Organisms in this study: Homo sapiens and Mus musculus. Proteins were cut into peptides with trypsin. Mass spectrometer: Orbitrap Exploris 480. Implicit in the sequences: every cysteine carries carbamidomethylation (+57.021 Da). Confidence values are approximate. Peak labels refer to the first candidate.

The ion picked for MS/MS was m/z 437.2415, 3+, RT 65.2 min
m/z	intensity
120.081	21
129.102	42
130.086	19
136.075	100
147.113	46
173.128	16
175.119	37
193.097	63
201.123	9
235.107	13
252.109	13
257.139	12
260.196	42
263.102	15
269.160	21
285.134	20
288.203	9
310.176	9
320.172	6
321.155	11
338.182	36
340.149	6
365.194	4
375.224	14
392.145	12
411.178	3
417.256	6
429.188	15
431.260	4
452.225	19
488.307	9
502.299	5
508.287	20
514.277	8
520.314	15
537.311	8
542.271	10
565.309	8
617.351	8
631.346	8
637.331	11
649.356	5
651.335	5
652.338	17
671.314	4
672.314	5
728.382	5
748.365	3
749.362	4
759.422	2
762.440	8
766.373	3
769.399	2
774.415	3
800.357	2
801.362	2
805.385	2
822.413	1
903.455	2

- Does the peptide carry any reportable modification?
  Nope.

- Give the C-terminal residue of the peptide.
  K, lysine.

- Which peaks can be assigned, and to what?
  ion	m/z
y1 +K	147.113
y2 +L	260.196
y3 +D	375.224
y4 +I	488.307
y5 +E	617.351
b2 +SL	201.123
b3 +H	338.182
b4 +N	452.225
b5 +L	565.309
b7 +QE	822.413
y1-H2O	129.102
y1-NH3	130.086
y6-NH3	728.382
b3-H2O	320.172
b7-NH3	805.385
a2	173.128
a5	537.311
int. LHN	365.194

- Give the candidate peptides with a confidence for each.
  SLHNLQEIDLK [99%]

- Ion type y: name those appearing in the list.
  y1, y2, y3, y4 and y5.

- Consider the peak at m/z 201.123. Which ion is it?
  m/z 201.123 is identified as b2, representing the first 2 residues (SL), charge 1+.